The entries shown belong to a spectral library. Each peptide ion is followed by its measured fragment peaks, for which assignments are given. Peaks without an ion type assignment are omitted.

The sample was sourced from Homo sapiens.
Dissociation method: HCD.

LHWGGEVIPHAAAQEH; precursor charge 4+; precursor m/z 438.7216
mz 102.055 abund 22 [imm. E] | mz 110.072 abund 68 [imm. H] | mz 156.077 abund 52 [y1+] | mz 159.092 abund 9 [imm. W] | mz 207.124 abund 10 [internal PH-CO] |
mz 209.103 abund 10 [internal HA] | mz 223.156 abund 8 [a2+] | mz 235.119 abund 53 [internal PH] | mz 251.150 abund 39 [b2+] | mz 267.108 abund 7 [y2-H2O+] |
mz 285.120 abund 10 [y2+] | mz 382.178 abund 68 [y7++] | mz 421.700 abund 10 [y8-H2O++] | mz 430.704 abund 100 [y8++] | mz 484.217 abund 8 [y4+] |
mz 487.250 abund 7 [y9++] | mz 551.274 abund 21 [b5+] | mz 555.251 abund 17 [y5+] | mz 608.280 abund 8 [y6-H2O+] | mz 626.289 abund 44 [y6+] |
mz 680.316 abund 35 [b6+] | mz 763.349 abund 10 [y7+] | mz 779.384 abund 21 [b7+] | mz 860.399 abund 14 [y8+]
Reliability: 99%

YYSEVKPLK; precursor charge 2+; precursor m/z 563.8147
mz 129.103 abund 26 [y1-H2O+] | mz 130.087 abund 8 [y1-NH3+] | mz 136.076 abund 100 [imm. Y] | mz 147.114 abund 13 [y1+] | mz 217.083 abund 7 [internal SE] |
mz 299.140 abund 73 [a2+] | mz 327.135 abund 10 [b2+] | mz 357.252 abund 27 [y3+] | mz 400.748 abund 6 [y7++] | mz 485.348 abund 7 [y4+] |
mz 584.416 abund 8 [y5+] | mz 800.491 abund 61 [y7+] | mz 963.562 abund 12 [y8+]
Reliability: 99%

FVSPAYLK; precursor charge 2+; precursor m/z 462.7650
mz 120.081 abund 85 [imm. F] | mz 129.102 abund 6 [y1-H2O+] | mz 130.087 abund 3 [y1-NH3+] | mz 136.076 abund 4 [imm. Y] | mz 147.113 abund 6 [y1+] |
mz 157.097 abund 2 [internal SP-CO] | mz 169.098 abund 4 [internal PA] | mz 185.093 abund 3 [internal SP] | mz 187.108 abund 2 [internal VS] | mz 219.150 abund 100 [a2+] |
mz 238.119 abund 3 [internal SPA-H2O] | mz 247.145 abund 25 [b2+] | mz 256.130 abund 12 [internal SPA] | mz 260.197 abund 8 [y2+] | mz 296.180 abund 5 [y5++] |
mz 332.162 abund 8 [internal PAY] | mz 334.177 abund 4 [b3+] | mz 419.193 abund 14 [internal SPAY] | mz 423.260 abund 13 [y3+] | mz 445.245 abund 3 [internal PAYL] |
mz 494.297 abund 8 [y4+] | mz 591.352 abund 23 [y5+] | mz 660.370 abund 6 [y6-H2O+] | mz 678.383 abund 92 [y6+] | mz 759.441 abund 2 [y7-H2O+] |
mz 777.451 abund 10 [y7+]
Reliability: 99%

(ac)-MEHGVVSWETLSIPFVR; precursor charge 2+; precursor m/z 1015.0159
mz 110.072 abund 29 [imm. H] | mz 175.119 abund 13 [y1+] | mz 195.088 abund 7 [internal HG] | mz 249.098 abund 5 [internal EH-H2O] | mz 267.109 abund 10 [internal EH] |
mz 294.156 abund 7 [internal HGV] | mz 324.130 abund 5 [internal EHG] | mz 393.224 abund 5 [internal HGVV] | mz 412.164 abund 12 [a3+] | mz 440.159 abund 54 [b3+] |
mz 497.181 abund 87 [b4+] | mz 501.282 abund 10 [y4-NH3+] | mz 518.308 abund 86 [y4+] | mz 568.255 abund 27 [a5+] | mz 578.237 abund 4 [b5-H2O+] |
mz 596.250 abund 100 [b5+] | mz 631.393 abund 12 [y5+] | mz 667.323 abund 7 [a6+] | mz 695.318 abund 62 [b6+] | mz 718.424 abund 26 [y6+] |
mz 764.339 abund 19 [b7-H2O+] | mz 782.349 abund 10 [b7+] | mz 831.508 abund 11 [y7+] | mz 863.966 abund 30 [y15++] | mz 928.490 abund 6 [y16++] |
mz 932.556 abund 26 [y8+] | mz 950.419 abund 8 [b8-H2O+] | mz 1006.009 abund 16 [prec-H2O++] | mz 1061.598 abund 29 [y9+] | mz 1097.469 abund 11 [b9+] |
mz 1247.678 abund 33 [y10+] | mz 1293.594 abund 6 [b11-H2O+] | mz 1311.607 abund 7 [b11+] | mz 1334.710 abund 90 [y11+] | mz 1380.626 abund 8 [b12-H2O+] |
mz 1398.639 abund 5 [b12+] | mz 1433.779 abund 74 [y12+] | mz 1493.708 abund 17 [b13-H2O+] | mz 1532.844 abund 17 [y13+] | mz 1589.869 abund 49 [y14+]
Reliability: 99%

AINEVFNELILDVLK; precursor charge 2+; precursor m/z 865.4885
mz 120.080 abund 4 [imm. F] | mz 129.102 abund 4 [y1-H2O+] | mz 147.112 abund 12 [y1+] | mz 157.133 abund 40 [a2+] | mz 185.128 abund 25 [b2+] |
mz 216.097 abund 9 [internal NE-CO] | mz 226.082 abund 19 [internal NE-H2O] | mz 228.133 abund 4 [internal IN] | mz 244.092 abund 64 [internal NE] | mz 260.197 abund 17 [y2+] |
mz 299.170 abund 34 [b3+] | mz 325.150 abund 8 [internal NEV-H2O] | mz 343.160 abund 39 [internal NEV] | mz 357.175 abund 12 [internal INE] | mz 359.263 abund 9 [y3+] |
mz 400.219 abund 8 [a4+] | mz 411.186 abund 8 [b4-NH3+] | mz 428.213 abund 47 [b4+] | mz 474.290 abund 29 [y4+] | mz 490.226 abund 4 [internal NEVF] |
mz 499.284 abund 8 [a5+] | mz 504.245 abund 5 [internal FNEL] | mz 527.281 abund 12 [b5+] | mz 587.375 abund 32 [y5+] | mz 700.460 abund 21 [y6+] |
mz 813.544 abund 20 [y7+] | mz 942.588 abund 15 [y8+] | mz 1056.630 abund 43 [y9+] | mz 1203.697 abund 100 [y10+] | mz 1302.771 abund 31 [y11+] |
mz 1431.794 abund 12 [y12+] | mz 1545.851 abund 10 [y13+]
Reliability: 99%